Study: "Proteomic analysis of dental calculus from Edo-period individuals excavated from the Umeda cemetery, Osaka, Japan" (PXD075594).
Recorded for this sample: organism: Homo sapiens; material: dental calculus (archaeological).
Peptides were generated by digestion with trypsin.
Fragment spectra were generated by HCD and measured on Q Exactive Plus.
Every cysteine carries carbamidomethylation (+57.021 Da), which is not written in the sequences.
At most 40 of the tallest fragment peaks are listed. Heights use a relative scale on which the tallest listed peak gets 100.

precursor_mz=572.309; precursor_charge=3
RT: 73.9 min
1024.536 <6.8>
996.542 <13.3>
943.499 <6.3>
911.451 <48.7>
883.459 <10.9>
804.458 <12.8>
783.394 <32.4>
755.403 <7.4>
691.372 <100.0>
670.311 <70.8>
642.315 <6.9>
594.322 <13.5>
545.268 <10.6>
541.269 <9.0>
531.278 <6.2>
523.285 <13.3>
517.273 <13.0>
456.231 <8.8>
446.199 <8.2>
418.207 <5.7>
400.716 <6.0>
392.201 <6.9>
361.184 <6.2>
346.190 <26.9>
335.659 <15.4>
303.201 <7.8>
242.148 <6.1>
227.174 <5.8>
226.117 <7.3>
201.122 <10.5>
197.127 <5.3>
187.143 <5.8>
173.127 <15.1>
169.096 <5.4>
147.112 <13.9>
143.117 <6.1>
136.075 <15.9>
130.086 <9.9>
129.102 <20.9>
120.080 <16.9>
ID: PRTGEEIQIPAGYGVK [very high]
Modified residues: none; Elemental formula: C76H123N21O24; Monoisotopic mass: 1713.9050 Da; Matched intensity: 82%; Cleavages seen: 9 of 15; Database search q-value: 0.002; Order taken from the database: P1-E5, G12-Y13, G14-V15
Marked peaks:
691.372: y7
670.311: b6
911.451: b8
783.394: b7
346.190: y7^2
129.102: y1-H2O
136.075: Imm-Y
335.659: b6^2
147.112: y1
594.322: y6
523.285: y5
996.542: a9
804.458: y8
883.459: a8
545.268: internal PAGYGV
130.086: y1-NH3
541.269: b5
456.231: b8^2
446.199: internal PAGYG
303.201: y3
755.403: a7
226.117: internal PAG
392.201: b7^2
642.315: a6
1024.536: b9
242.148: internal IQ
169.096: internal PA